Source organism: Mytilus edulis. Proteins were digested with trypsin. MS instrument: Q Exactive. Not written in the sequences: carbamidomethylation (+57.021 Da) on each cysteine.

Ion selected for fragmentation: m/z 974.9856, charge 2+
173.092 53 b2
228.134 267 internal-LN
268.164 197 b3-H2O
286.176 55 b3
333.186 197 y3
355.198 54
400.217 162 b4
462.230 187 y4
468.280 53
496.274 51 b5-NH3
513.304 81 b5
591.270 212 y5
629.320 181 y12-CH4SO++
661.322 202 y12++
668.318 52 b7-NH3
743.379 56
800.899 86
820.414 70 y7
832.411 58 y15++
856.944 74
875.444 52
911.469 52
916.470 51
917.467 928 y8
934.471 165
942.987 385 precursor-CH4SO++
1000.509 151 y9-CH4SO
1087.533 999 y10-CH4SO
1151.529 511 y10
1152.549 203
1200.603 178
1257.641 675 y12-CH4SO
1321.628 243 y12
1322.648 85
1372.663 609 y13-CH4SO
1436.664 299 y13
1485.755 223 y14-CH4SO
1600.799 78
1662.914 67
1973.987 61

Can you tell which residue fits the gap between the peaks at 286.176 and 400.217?
Observed difference: 114.041. Matching residue: asparagine (N). Residue mass: 114.043.

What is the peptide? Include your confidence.
ATLNLDGISM[Oxidation]PTKEEGTR (0.99)

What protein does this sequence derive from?
DUOX (MEDL_49121, A0A8S3TS27), residues 462 to 479.